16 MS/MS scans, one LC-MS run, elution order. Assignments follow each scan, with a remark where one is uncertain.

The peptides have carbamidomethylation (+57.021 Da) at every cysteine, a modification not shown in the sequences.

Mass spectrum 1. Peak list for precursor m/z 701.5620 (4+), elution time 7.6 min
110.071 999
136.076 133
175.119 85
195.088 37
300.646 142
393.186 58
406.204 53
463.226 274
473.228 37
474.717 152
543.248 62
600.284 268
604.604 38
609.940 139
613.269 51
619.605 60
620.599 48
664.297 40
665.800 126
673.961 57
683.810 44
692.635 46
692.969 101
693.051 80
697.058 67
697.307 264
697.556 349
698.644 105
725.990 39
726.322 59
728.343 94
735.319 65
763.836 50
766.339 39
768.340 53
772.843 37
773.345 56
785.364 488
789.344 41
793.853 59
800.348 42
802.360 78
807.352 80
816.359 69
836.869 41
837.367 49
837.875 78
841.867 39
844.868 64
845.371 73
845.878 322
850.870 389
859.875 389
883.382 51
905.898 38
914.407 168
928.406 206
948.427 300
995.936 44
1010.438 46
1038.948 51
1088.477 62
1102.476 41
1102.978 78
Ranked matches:
1. SGQSSRGERHGSSSGSSSHYGQHGSGSR [fairly high, 90%]
Modifications: none | Chemical formula: C107H167N45O45 | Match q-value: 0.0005 | Source protein: Hornerin (HRNR, Q86YZ3)
Matched peaks:
110.071 → immonium H
136.076 → immonium Y
175.119 → y1
195.088 → internal HG
300.646 → y6 2+
393.186 → y8 2+
406.204 → y4
463.226 → y5
473.228 → b9 2+
474.717 → y9 2+
543.248 → y10 2+
600.284 → y6
692.635 → b21 3+
692.969 → b21 3+ iso1
697.058 → precursor-H2O 4+
697.307 → precursor-NH3 4+
697.556 → precursor-NH3 4+ iso1
728.343 → y7
735.319 → b22 3+
763.836 → b16-H2O 2+
768.340 → y8-NH3
772.843 → b16 2+
773.345 → b16 2+ iso1
785.364 → y8
789.344 → b8
807.352 → b17-H2O 2+
816.359 → b17 2+
850.870 → b18-H2O 2+
859.875 → b18 2+
928.406 → b19 2+
948.427 → y9
1102.476 → b22 2+
1102.978 → b22 2+ iso1

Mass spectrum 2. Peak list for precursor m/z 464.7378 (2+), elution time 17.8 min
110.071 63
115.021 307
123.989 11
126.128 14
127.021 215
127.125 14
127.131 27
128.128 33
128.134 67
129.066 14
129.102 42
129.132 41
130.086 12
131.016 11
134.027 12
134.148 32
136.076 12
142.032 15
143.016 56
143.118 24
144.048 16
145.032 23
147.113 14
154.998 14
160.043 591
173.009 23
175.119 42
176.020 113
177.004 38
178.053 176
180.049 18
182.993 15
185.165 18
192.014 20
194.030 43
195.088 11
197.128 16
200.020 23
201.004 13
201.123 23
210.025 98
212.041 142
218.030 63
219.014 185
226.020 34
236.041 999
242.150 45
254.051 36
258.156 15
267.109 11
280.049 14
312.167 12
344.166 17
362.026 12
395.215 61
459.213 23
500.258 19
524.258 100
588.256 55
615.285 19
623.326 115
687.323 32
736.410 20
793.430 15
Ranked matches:
1. AGLVEHM[Oxidation]R [fairly high, 90%]
Modifications: oxidation on M7 | Chemical formula: C38H65N13O12S | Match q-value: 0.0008 | Source protein: Lysosomal cobalamin transporter ABCD4 (Abcd4, O89016)
Matched peaks:
110.071 → immonium H
129.066 → b2
175.119 → y1
242.150 → b3
258.156 → y2-CH4SO
312.167 → y5-CH4SO 2+
344.166 → y5 2+
395.215 → y3-CH4SO
459.213 → y3
524.258 → y4-CH4SO
588.256 → y4
623.326 → y5-CH4SO
687.323 → y5
736.410 → y6-CH4SO
793.430 → y7-CH4SO

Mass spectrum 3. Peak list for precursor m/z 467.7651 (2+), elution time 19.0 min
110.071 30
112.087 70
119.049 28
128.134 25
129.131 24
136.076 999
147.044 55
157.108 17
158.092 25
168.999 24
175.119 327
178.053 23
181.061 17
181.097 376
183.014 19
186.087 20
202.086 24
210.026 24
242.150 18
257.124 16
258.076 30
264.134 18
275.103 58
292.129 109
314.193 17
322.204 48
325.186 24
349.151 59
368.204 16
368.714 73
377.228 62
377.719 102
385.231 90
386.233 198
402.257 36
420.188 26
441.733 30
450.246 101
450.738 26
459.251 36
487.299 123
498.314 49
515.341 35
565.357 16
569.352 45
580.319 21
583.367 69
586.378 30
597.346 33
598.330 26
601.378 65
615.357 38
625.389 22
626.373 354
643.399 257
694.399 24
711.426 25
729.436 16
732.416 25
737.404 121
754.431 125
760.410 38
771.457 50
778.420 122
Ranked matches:
1. YQGAIARR [high, 99%]
Modifications: none | Chemical formula: C40H67N15O11 | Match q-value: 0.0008 | Source protein: Acetyl-coenzyme A thioesterase (Acot12, Q9DBK0)
Matched peaks:
112.087 → immonium R-NH3
136.076 → immonium Y
157.108 → y1-H2O
158.092 → y1-NH3
175.119 → y1
186.087 → internal QG
242.150 → internal GAI
257.124 → internal QGA
264.134 → a2
275.103 → b2-NH3
292.129 → b2
314.193 → y2-NH3
322.204 → y6 2+
349.151 → b3
377.719 → y7-NH3 2+
385.231 → y3-NH3
386.233 → y7 2+
402.257 → y3
420.188 → b4
459.251 → precursor-NH3 2+
498.314 → y4-NH3
515.341 → y4
569.352 → y5-NH3
586.378 → y5
626.373 → y6-NH3
643.399 → y6
732.416 → a7
754.431 → y7-NH3
760.410 → b7
771.457 → y7

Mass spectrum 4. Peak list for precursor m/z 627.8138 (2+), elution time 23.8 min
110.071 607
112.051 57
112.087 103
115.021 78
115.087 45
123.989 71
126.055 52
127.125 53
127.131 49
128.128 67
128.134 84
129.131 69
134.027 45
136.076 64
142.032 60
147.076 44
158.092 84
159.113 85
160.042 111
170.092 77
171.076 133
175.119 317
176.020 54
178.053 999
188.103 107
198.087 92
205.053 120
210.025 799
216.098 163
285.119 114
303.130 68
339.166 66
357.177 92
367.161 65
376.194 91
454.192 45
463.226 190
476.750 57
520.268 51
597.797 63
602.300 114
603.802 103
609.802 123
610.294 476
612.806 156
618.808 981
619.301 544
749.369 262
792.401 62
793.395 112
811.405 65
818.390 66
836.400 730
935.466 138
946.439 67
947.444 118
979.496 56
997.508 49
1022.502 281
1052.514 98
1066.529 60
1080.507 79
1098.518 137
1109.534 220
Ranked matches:
1. QSSVSFRSGGSR [fairly high, 90%]
Modifications: none | Chemical formula: C50H83N19O19 | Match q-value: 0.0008
Matched peaks:
112.087 → immonium R-NH3
158.092 → y1-NH3
175.119 → y1
188.103 → a2
198.087 → b2-H2O
216.098 → b2
285.119 → b3-H2O
303.130 → b3
376.194 → y4
463.226 → y5
476.750 → y9 2+
520.268 → y10 2+
602.300 → y6-NH3
618.808 → precursor-H2O 2+
619.301 → precursor-NH3 2+
749.369 → y7-NH3
792.401 → b7
836.400 → y8-NH3
935.466 → y9-NH3
1022.502 → y10-NH3
1052.514 → a11
1080.507 → b11
1109.534 → y11-NH3

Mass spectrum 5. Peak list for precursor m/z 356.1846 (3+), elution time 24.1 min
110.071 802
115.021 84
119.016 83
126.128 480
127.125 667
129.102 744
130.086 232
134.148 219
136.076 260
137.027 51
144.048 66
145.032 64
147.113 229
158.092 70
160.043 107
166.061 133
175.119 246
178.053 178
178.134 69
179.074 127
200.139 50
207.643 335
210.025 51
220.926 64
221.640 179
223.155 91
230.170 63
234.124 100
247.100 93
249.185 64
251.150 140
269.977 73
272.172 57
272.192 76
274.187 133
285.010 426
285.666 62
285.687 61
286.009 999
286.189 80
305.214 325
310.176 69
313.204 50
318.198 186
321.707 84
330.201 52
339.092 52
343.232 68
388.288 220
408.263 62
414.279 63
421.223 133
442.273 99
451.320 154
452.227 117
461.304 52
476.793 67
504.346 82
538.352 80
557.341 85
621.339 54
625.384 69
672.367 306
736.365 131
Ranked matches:
1. MAKDTVM[Oxidation]VR [fairly high, 90%]
Modifications: oxidation on M7 | Chemical formula: C43H79N13O14S2 | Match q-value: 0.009 | Source protein: Titin (Ttn, A2ASS6)
Matched peaks:
158.092 → y1-NH3
175.119 → y1
274.187 → y2
421.223 → y3
557.341 → y5-CH4SO
621.339 → y5
672.367 → y6-CH4SO
736.365 → y6

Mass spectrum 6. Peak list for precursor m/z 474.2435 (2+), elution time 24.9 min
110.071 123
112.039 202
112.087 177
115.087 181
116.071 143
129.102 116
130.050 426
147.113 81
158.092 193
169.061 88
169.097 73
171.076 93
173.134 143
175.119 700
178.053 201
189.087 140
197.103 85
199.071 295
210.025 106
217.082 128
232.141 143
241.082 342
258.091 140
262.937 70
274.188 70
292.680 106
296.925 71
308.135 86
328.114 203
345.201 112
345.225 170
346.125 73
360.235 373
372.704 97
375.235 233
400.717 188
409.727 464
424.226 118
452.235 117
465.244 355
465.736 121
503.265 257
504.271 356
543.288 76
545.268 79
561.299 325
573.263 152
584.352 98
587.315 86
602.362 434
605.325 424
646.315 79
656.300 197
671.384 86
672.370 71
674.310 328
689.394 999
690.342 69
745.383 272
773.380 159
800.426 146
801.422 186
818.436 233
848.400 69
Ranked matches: unknown

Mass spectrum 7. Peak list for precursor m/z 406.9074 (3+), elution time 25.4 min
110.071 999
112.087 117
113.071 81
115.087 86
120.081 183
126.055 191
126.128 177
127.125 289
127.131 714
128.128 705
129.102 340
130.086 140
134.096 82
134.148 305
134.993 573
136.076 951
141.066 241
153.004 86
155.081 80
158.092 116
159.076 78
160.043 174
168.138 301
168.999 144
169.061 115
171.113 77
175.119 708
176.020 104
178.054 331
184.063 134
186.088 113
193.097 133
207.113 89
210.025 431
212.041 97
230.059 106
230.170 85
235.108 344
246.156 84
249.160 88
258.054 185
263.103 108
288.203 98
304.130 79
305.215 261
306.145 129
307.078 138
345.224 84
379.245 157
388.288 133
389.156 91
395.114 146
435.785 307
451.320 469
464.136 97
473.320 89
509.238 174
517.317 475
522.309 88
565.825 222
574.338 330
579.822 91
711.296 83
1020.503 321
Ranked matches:
1. ANYLQRKVAR [high, 99%]
Modifications: none | Chemical formula: C53H91N19O14 | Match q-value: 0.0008 | Source protein: Long-chain fatty acid transport protein 2 (Slc27a2, O35488)
Matched peaks:
112.087 → immonium R-NH3
136.076 → immonium Y
158.092 → a2
169.061 → b2-NH3
175.119 → y1
186.088 → b2
246.156 → y2
345.224 → y3
379.245 → y6 2+
435.785 → y7 2+
473.320 → y4
517.317 → y8 2+
565.825 → y9-NH3 2+
574.338 → y9 2+

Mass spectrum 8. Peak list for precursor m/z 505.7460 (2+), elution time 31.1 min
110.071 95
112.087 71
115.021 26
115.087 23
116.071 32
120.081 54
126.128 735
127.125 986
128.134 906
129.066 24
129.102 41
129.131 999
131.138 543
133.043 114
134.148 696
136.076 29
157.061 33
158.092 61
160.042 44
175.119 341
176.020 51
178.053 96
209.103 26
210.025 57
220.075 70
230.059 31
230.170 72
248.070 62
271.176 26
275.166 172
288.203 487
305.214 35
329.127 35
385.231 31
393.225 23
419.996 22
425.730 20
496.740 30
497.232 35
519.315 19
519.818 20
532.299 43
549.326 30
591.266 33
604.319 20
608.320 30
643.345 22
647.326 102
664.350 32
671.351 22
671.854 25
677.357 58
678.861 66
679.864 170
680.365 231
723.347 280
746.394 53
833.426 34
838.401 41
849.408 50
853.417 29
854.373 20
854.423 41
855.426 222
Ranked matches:
1. CSVDFARR [high, 98%]
Modifications: only the fixed ones | Chemical formula: C41H67N15O13S | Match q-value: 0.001 | Source protein: Leukotriene A-4 hydrolase (Lta4h, P24527)
Matched peaks:
112.087 → immonium R-NH3
120.081 → immonium F
133.043 → a1
158.092 → y1-NH3
175.119 → y1
220.075 → a2
230.059 → b2-H2O
248.070 → b2
275.166 → y4 2+
329.127 → b3-H2O
385.231 → y3-NH3
425.730 → y7 2+
496.740 → precursor-H2O 2+
497.232 → precursor-NH3 2+
532.299 → y4-NH3
549.326 → y4
647.326 → y5-NH3
664.350 → y5
746.394 → y6-NH3
833.426 → y7-NH3

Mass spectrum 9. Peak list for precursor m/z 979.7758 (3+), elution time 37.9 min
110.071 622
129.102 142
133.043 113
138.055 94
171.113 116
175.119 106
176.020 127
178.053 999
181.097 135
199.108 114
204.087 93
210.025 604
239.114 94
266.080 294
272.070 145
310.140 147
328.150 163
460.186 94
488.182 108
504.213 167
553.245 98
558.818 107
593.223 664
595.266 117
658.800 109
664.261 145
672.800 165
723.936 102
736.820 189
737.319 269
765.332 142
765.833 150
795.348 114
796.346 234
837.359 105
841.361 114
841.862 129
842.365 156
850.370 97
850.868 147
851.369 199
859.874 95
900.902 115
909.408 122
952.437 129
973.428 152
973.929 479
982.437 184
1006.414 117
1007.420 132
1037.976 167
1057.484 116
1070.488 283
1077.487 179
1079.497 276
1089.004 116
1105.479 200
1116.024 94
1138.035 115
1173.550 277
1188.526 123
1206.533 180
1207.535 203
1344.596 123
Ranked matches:
1. SHRSYSCQVTHEGSTVEKTVAPTECS [fairly high, 90%]
Modifications: only the fixed ones | Chemical formula: C119H189N37O46S2 | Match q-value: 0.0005 | Source protein: IgL2 (IGLC2, A0A4E9FSP6)
Matched peaks:
110.071 → immonium H
133.043 → immonium C(cam)
266.080 → y2
310.140 → internal PTE-H2O
328.150 → internal PTE
488.182 → internal PTEC
553.245 → b9 2+
593.223 → y5
664.261 → y6
736.820 → b12 2+
737.319 → b12 2+ iso1
765.332 → b13 2+
765.833 → b13 2+ iso1
850.370 → b15-H2O 2+
850.868 → b15-H2O 2+ iso1
851.369 → b15-H2O 2+ iso2
973.428 → b17 2+
1006.414 → b8
1007.420 → b8 iso1
1077.487 → a9
1105.479 → b9
1188.526 → b10-H2O
1206.533 → b10
1207.535 → b10 iso1

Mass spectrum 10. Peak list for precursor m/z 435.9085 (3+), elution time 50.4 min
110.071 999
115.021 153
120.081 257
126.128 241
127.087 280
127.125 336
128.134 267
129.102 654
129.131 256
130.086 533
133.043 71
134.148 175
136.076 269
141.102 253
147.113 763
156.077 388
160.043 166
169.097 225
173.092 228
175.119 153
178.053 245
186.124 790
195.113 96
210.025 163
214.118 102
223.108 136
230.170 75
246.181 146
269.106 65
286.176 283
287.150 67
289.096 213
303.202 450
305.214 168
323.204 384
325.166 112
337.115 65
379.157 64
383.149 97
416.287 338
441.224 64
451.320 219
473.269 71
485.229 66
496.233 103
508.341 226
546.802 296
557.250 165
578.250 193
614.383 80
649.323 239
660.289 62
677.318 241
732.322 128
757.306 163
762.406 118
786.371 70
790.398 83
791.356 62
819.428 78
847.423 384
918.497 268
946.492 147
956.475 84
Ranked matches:
1. NVFRCNVIGVK [high, 99%]
Modifications: only the fixed ones | Chemical formula: C57H96N18O15S | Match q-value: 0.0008 | Source protein: Mitochondrial Rho GTPase 1 (Rhot1, Q8BG51)
Matched peaks:
120.081 → immonium F
129.102 → y1-H2O
130.086 → y1-NH3
133.043 → immonium C(cam)
147.113 → y1
186.124 → a2
214.118 → b2
246.181 → y2
286.176 → y3-NH3
303.202 → y3
416.287 → y4
473.269 → y8 2+
546.802 → y9 2+
578.250 → internal FRCN
649.323 → a5
660.289 → b5-NH3
677.318 → b5
791.356 → b6

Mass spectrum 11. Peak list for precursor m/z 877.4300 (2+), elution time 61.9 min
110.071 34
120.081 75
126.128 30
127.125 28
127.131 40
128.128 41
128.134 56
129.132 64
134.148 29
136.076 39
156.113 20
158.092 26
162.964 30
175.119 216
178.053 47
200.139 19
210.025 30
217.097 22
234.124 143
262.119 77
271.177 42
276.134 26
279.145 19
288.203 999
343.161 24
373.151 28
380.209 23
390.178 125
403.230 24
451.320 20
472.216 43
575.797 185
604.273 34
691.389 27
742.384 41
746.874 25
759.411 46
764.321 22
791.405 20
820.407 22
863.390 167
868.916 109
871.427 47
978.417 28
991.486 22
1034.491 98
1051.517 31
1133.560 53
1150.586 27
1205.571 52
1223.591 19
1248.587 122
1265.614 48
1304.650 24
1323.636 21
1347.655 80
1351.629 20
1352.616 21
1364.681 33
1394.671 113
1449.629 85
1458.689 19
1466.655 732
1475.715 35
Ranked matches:
1. NFQVDVYEAREDIR [high, 99%]
Modifications: none | Chemical formula: C76H116N22O26 | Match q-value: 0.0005 | Source protein: Kynurenine 3-monooxygenase (Kmo, Q91WN4)
Matched peaks:
120.081 → immonium F
136.076 → immonium Y
158.092 → y1-NH3
175.119 → y1
234.124 → a2
262.119 → b2
271.177 → y2-NH3
276.134 → internal FQ
288.203 → y2
343.161 → internal QVD
373.151 → b3-NH3
390.178 → b3
403.230 → y3
472.216 → b4-NH3
575.797 → y9 2+
604.273 → b5
742.384 → y6-NH3
746.874 → y12 2+
759.411 → y6
820.407 → y13 2+
868.916 → precursor-NH3 2+
871.427 → y7-NH3
978.417 → b8-NH3
1034.491 → y8-NH3
1051.517 → y8
1133.560 → y9-NH3
1150.586 → y9
1248.587 → y10-NH3
1265.614 → y10
1323.636 → a11
1347.655 → y11-NH3
1351.629 → b11
1364.681 → y11
1449.629 → b12-NH3
1466.655 → b12
1475.715 → y12-NH3

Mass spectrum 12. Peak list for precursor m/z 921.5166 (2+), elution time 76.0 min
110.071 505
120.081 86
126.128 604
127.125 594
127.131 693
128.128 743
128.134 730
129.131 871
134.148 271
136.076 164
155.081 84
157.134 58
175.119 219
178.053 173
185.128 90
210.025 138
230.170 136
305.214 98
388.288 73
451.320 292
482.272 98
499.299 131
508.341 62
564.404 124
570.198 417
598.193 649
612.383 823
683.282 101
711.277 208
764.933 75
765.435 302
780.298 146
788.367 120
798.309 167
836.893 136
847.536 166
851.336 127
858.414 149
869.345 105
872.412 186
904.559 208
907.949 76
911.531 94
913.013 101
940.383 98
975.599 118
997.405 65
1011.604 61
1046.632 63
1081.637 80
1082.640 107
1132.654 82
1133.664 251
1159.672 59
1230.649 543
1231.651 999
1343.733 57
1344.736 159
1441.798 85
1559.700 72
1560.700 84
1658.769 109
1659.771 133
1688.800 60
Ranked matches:
1. LAEAGYRAVAIDLPGLGR [fairly high, 90%]
Modifications: none | Chemical formula: C82H136N24O24 | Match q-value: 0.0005 | Source protein: Putative protein-lysine deacylase ABHD14B (Abhd14b, Q8VCR7)
Matched peaks:
136.076 → immonium Y
157.134 → a2
175.119 → y1
185.128 → b2
482.272 → y5-NH3
499.299 → y5
612.383 → y6
764.933 → y15 2+
911.531 → y9
1081.637 → y11
1082.640 → y11 iso1
1230.649 → b12
1343.733 → b13

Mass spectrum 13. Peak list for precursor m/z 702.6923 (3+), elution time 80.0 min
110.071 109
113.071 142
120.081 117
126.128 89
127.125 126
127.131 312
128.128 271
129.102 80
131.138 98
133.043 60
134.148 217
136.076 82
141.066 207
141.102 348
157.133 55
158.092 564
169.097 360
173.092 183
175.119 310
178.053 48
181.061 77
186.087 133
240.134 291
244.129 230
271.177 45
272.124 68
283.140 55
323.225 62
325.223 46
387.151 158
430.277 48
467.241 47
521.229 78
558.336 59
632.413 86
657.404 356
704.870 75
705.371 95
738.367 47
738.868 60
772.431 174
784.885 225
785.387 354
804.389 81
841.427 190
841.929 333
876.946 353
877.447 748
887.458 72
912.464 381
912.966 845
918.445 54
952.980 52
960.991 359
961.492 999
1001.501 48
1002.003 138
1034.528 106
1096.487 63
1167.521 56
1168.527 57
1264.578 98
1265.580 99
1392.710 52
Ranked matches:
1. NAPAALCAFRFDDVQAAIR [high, 99%]
Modifications: only the fixed ones | Chemical formula: C92H144N28O27S | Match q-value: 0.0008 | Source protein: Plexin-D1 (Plxnd1, Q3UH93)
Matched peaks:
120.081 → immonium F
133.043 → immonium C(cam)
158.092 → a2
175.119 → y1
186.087 → b2
240.134 → internal APA
271.177 → y2-NH3
283.140 → b3
430.277 → y4
558.336 → y5
657.404 → y6
704.870 → y12 2+
705.371 → y12 2+ iso1
772.431 → y7
784.885 → y13 2+
785.387 → y13 2+ iso1
841.427 → y14 2+
841.929 → y14 2+ iso1
876.946 → y15 2+
887.458 → y8
912.464 → y16 2+
960.991 → y17 2+
1034.528 → y9

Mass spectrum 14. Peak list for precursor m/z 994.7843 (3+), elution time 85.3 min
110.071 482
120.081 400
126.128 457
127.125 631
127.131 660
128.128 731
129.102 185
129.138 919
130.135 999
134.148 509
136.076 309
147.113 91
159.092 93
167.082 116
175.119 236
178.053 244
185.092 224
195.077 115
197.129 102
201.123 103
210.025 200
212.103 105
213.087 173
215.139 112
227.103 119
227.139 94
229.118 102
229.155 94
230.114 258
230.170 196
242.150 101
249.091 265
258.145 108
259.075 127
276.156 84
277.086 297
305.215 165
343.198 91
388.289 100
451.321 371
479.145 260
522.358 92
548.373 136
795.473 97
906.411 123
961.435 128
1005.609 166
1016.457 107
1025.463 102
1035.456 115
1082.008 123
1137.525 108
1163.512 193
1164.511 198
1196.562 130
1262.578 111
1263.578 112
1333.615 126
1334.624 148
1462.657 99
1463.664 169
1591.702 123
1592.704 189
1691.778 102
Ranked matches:
1. M[Oxidation]ESDLTQLQTEVEEAVQECRNAEEK [fairly high, 90%]
Modifications: oxidation on M1 | Chemical formula: C119H196N34O51S2 | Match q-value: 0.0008 | Source protein: Myosin-6 (Myh6, Q02566)
Matched peaks:
129.102 → y1-H2O
147.113 → y1
213.087 → b2-CH4SO
249.091 → a2
258.145 → y2-H2O
259.075 → b2-H2O
276.156 → y2
277.086 → b2
479.145 → b4
906.411 → y7
1016.457 → y17-NH3 2+
1035.456 → y8
1262.578 → y10
1263.578 → y10 iso1
1333.615 → y11
1334.624 → y11 iso1
1462.657 → y12
1463.664 → y12 iso1
1591.702 → y13
1592.704 → y13 iso1

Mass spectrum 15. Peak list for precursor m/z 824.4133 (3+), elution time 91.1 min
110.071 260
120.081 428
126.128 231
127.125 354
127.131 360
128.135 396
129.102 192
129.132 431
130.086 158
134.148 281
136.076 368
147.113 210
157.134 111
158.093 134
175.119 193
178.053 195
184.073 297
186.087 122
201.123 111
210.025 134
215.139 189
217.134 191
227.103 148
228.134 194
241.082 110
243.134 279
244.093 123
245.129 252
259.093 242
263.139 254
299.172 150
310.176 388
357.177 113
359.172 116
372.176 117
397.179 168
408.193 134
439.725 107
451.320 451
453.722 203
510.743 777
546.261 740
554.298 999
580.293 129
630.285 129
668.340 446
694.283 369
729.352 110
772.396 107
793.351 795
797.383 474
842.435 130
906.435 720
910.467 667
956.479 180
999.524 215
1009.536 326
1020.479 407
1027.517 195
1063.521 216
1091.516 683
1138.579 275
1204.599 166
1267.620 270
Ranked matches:
1. TM[Oxidation]SRSDVLNALEEVIENPFYK [high, 99%]
Modifications: oxidation on M2 | Chemical formula: C108H171N27O37S | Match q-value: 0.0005 | Source protein: UDP-glucuronosyltransferase (Ugt2b37, Q8VCN3)
Matched peaks:
120.081 → immonium F
129.102 → y1-H2O
130.086 → y1-NH3
136.076 → immonium Y
147.113 → y1
158.093 → internal NA-CO
186.087 → internal NA
215.139 → internal LE-CO
217.134 → internal PF-CO
228.134 → internal LN
241.082 → internal EE-H2O
243.134 → internal LE
244.093 → internal EN
245.129 → internal PF
259.093 → internal EE
299.172 → internal LNA
310.176 → y2
357.177 → internal IEN
359.172 → internal NPF
372.176 → internal LEE
397.179 → b7 2+
408.193 → internal PFY
453.722 → b8 2+
510.743 → b9 2+
546.261 → b10 2+
554.298 → y4
630.285 → b6-CH4SO
668.340 → y5
694.283 → b6
729.352 → b7-CH4SO
793.351 → b7
797.383 → y6
842.435 → b8-CH4SO
906.435 → b8
910.467 → y7
956.479 → b9-CH4SO
1009.536 → y8
1020.479 → b9
1027.517 → b10-CH4SO
1063.521 → a10
1091.516 → b10
1138.579 → y9
1204.599 → b11
1267.620 → y10

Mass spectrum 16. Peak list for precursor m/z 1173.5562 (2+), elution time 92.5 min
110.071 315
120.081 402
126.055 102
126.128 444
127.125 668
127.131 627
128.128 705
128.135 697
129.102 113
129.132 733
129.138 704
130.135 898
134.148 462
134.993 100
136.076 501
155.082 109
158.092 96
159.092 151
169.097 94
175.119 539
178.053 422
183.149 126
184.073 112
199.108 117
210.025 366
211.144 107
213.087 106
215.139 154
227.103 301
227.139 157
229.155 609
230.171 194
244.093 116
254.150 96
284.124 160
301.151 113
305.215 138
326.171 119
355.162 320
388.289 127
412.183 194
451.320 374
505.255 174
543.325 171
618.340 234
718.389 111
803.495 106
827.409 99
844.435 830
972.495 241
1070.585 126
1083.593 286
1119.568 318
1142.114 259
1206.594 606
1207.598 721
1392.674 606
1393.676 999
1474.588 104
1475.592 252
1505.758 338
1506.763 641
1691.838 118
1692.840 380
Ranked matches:
1. DQGPEQWLWSFQPELGCLR [high, 99%]
Modifications: only the fixed ones | Chemical formula: C106H152N28O31S | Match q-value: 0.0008 | Source protein: Plexin-B1 (Plxnb1, Q8CJH3)
Matched peaks:
120.081 → immonium F
158.092 → y1-NH3
159.092 → immonium W
175.119 → y1
244.093 → b2
284.124 → internal GPE
355.162 → internal PEQ
412.183 → internal QGPE
505.255 → y4
618.340 → y5
827.409 → y7-NH3
844.435 → y7
972.495 → y8
1119.568 → y9
1206.594 → y10
1207.598 → y10 iso1
1392.674 → y11
1393.676 → y11 iso1
1505.758 → y12
1691.838 → y13

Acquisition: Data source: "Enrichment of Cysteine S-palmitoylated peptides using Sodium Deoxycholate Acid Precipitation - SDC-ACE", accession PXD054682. Organisms in this study: Acyrthosiphon pisum and Mus musculus. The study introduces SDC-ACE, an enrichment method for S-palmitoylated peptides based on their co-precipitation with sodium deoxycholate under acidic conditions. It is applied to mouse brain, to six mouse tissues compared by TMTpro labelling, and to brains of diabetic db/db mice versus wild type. Sample details: material: tissue membrane protein fraction (pooled TMT mix of six tissues); tmt channels: kidney, heart, brain, liver, brown adipose tissue, white adipose tissue (2 replicates each), tissue mixture; extract: SDC-ACE enriched de-palmitoylated peptides; method: TMTpro labelling, high pH RP fractionation, Orbitrap Exploris 480, HCD; fraction: high pH fraction 03. Digestion was done with trypsin. Method used for fragmentation: HCD.